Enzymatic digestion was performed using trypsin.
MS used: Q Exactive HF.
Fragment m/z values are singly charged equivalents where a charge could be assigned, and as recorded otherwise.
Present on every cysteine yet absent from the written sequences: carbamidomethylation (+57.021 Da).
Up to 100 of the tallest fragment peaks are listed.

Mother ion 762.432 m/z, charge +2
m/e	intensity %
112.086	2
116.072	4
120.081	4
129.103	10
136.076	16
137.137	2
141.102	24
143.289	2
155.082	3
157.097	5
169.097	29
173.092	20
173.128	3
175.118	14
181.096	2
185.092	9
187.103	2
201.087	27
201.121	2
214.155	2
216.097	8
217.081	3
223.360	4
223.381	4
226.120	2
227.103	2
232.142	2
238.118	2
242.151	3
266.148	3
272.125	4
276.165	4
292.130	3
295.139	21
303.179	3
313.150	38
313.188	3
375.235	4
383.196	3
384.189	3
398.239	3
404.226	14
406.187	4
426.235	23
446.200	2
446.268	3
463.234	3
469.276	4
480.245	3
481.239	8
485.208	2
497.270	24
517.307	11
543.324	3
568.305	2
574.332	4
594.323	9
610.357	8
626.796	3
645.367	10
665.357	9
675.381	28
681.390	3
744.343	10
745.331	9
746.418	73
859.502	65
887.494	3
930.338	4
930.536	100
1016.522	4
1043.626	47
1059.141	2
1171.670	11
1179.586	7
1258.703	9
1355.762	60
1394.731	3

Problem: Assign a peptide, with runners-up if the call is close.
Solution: PAPSQLAIATQAVTR, probability 99%

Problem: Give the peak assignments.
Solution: 175.118 (y1), 276.165 (y2), 375.235 (y3), 446.268 (y4), 574.332 (y5), 675.381 (y6), 746.418 (y7), 859.502 (y8), 930.536 (y9), 1043.626 (y10), 1171.670 (y11), 1258.703 (y12), 1355.762 (y13), 169.097 (b2), 266.148 (b3), 481.239 (b5), 594.323 (b6), 665.357 (b7), 463.234 (b5-H2O), 141.102 (a2), 155.082 (int AT-H2O), 157.097 (int PS-CO), 173.092 (int AT), 173.128 (int VT-CO), 185.092 (int PS), 201.121 (int VT), 214.155 (int QL-CO), 216.097 (int SQ), 242.151 (int QL), 295.139 (int PSQ-H2O), 313.150 (int PSQ), 313.188 (int QLA), 384.189 (int APSQ), 426.235 (int PSQL), 497.270 (int PSQLA), 610.357 (int PSQLAI), 112.086 (Imm-R-NH3)

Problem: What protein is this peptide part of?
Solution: Tubulin-specific chaperone A (BJF96_g4871, A0AA45ALJ1), residues 2 to 16; it is shared, with other genes numbering 1.

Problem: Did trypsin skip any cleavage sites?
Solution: No, none.